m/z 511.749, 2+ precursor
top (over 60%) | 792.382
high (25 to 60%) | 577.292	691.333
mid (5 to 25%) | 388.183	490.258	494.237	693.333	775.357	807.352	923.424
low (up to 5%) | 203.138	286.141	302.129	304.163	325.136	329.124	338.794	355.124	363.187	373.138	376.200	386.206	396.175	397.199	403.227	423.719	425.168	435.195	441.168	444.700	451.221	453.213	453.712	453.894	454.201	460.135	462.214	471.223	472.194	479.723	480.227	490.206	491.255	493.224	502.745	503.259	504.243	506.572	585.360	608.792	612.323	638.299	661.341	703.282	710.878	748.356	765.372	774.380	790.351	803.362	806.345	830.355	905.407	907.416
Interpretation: VMTNSSVER (confidence 0.99)
Chemical formula: C40H71N13O16S | Monoisotopic mass: 1021.4862 Da | Matched intensity: 63% | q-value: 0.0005 | Observed mass: 1021.483 Da | Residues whose order the peaks leave open: E8-R9
Ions assigned:
792.382  y7
691.333  y6
577.292  y5
923.424  y8
775.357  y7-NH3
490.258  y4
388.183  y7-NH3 2+
502.745  p-H2O 2+
453.213  y8-H2O 2+
462.214  y8 2+
386.206  y3-NH3
774.380  y7-H2O
304.163  y2
403.227  y3
905.407  y8-H2O

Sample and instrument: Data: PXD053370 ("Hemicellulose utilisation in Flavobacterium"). Species of origin: Flavobacterium sp. F52. Sample conditions: material: whole cells; medium: minimal A medium with glucose. Cleavage enzyme: trypsin. Which instrument? Orbitrap Fusion.